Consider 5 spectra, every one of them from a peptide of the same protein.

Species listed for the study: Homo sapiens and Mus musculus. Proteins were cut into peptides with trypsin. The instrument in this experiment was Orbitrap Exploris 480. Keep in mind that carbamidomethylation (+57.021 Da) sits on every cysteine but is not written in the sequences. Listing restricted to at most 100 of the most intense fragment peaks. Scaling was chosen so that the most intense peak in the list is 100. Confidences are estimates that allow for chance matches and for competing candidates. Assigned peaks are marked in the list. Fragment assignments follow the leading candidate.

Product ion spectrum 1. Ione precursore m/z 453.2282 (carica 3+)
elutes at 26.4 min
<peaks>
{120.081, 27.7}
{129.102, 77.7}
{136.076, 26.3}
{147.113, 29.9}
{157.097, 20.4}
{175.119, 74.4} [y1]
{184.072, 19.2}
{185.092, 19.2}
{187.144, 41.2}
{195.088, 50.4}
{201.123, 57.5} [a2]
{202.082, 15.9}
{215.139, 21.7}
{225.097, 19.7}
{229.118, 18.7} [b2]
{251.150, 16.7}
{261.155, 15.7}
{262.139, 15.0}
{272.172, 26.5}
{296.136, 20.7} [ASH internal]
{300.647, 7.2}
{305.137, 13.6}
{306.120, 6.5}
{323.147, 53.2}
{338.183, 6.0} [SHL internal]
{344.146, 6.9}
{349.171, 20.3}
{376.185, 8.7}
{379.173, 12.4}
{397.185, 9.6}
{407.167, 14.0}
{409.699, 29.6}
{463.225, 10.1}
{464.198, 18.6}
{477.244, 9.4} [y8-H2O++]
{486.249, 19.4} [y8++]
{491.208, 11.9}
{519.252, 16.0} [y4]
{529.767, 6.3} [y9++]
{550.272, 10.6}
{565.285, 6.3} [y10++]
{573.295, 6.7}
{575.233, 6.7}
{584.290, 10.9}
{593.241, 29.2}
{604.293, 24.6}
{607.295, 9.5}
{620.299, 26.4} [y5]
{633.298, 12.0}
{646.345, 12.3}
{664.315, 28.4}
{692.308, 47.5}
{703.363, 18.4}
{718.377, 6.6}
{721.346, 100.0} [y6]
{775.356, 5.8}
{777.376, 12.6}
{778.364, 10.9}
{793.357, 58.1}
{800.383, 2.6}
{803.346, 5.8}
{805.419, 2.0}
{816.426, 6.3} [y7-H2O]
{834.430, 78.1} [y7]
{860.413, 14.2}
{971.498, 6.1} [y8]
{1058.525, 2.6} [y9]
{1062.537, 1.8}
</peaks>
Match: VEASHLTTSQER
Estimated confidence: very high, 99%
Runners-up: none close

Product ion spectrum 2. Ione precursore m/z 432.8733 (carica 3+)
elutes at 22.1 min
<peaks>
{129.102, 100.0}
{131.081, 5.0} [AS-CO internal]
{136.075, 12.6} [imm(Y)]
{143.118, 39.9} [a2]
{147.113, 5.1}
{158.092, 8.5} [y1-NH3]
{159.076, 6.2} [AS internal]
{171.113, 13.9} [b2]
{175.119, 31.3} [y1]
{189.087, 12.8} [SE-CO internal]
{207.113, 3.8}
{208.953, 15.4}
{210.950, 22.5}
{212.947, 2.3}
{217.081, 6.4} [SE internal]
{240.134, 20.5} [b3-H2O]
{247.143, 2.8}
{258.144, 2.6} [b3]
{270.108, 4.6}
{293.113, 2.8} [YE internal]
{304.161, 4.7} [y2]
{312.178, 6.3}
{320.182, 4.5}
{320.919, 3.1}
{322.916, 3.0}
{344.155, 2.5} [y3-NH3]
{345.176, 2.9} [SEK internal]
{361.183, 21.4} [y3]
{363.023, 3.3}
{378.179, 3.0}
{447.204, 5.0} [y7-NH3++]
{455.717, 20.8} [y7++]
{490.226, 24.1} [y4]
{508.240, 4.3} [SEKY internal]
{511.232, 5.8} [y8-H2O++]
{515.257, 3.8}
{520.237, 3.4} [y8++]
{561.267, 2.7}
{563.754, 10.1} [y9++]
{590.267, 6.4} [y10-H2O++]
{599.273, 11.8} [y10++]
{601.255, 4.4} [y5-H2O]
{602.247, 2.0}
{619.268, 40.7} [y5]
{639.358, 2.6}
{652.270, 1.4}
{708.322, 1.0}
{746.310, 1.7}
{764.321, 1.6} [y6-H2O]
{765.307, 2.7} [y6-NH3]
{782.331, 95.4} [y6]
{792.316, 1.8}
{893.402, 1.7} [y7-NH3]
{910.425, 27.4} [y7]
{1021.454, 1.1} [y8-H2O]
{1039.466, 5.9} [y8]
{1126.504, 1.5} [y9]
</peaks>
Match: VASEKYEEGER
Estimated confidence: very high, 99%
Runners-up: none close

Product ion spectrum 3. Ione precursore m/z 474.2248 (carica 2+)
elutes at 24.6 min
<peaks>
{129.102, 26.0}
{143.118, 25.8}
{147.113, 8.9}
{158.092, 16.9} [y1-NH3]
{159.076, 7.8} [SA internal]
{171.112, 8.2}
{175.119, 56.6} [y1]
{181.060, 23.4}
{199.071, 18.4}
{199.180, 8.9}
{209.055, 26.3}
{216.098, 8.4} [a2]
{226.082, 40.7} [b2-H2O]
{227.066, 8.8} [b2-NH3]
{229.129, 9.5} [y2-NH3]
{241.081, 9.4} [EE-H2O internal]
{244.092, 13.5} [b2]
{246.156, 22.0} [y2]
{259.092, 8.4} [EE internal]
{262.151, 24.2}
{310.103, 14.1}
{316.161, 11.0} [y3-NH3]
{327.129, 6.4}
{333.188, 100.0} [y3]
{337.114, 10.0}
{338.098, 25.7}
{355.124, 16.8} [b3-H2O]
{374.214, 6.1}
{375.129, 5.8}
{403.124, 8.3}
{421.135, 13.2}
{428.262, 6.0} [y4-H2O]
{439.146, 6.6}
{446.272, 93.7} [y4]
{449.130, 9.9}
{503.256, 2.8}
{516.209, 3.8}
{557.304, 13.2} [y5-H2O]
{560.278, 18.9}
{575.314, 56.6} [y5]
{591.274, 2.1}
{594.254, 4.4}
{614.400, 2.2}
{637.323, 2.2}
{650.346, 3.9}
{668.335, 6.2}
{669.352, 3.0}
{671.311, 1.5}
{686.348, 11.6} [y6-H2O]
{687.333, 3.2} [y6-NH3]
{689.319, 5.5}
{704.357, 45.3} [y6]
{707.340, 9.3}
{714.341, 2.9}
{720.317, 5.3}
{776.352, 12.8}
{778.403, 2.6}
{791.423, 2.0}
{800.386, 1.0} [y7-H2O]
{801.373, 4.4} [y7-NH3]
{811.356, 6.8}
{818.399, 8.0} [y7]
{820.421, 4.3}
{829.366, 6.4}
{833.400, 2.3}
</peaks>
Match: ENEELSAR
Estimated confidence: very high, 99%
Runners-up: none close

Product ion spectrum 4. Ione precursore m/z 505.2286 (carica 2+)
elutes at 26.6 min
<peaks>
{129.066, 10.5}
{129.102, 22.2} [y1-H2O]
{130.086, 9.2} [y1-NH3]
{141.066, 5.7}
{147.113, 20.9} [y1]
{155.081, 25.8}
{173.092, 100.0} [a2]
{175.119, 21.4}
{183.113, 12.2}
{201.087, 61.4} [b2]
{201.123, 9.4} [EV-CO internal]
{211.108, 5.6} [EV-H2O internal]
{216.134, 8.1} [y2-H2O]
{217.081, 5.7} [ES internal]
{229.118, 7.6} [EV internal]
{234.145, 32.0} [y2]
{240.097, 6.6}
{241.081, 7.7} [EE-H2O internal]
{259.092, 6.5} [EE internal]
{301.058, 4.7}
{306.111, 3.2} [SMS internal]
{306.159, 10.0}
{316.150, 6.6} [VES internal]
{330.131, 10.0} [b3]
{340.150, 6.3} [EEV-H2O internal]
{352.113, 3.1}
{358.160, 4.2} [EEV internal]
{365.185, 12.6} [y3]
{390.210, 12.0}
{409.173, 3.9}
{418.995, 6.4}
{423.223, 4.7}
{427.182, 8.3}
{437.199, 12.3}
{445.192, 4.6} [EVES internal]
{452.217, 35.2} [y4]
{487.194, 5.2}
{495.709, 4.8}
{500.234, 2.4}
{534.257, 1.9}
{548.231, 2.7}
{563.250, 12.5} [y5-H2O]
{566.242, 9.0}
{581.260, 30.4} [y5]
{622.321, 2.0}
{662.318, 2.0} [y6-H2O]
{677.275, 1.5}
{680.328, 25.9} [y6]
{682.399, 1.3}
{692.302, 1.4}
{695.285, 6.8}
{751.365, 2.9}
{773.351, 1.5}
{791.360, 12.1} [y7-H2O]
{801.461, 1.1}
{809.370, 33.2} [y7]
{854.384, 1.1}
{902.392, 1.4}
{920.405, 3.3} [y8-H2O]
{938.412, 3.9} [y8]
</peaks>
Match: AEEVESMSK
Estimated confidence: very high, 99%
Runners-up: none close

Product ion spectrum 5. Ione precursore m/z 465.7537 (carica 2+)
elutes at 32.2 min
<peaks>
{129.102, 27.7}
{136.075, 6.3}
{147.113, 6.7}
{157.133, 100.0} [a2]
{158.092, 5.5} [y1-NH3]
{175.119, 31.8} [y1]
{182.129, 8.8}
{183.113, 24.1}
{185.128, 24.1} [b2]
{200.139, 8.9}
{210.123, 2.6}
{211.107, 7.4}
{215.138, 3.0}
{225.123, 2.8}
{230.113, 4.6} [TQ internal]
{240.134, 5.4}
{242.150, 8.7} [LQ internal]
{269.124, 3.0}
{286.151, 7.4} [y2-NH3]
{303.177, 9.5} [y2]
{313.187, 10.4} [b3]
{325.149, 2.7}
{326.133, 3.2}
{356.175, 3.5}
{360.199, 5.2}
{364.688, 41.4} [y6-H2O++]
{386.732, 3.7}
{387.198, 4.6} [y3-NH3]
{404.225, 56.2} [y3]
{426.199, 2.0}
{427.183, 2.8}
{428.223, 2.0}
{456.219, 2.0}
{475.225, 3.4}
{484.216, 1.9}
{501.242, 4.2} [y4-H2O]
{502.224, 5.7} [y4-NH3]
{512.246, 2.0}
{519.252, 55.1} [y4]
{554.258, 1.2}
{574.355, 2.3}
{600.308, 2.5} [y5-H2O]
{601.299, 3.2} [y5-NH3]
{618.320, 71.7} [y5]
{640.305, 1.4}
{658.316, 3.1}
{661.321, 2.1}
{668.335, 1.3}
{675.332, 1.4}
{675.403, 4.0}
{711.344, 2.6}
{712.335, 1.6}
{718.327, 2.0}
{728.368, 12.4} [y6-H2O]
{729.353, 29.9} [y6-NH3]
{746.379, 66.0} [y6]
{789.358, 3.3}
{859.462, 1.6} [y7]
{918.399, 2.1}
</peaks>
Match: ALQVDTQR
Estimated confidence: very high, 99%
Runners-up: none close

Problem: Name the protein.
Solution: Fas-binding factor 1 (FBF1, Q8TES7, Homo sapiens).

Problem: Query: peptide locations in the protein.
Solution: ENEELSAR (650-657), VEASHLTTSQER (758-769), ALQVDTQR (908-915), AEEVESMSK (974-982), VASEKYEEGER (983-993).

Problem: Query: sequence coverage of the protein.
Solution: Coverage 4% (48/1133 residues).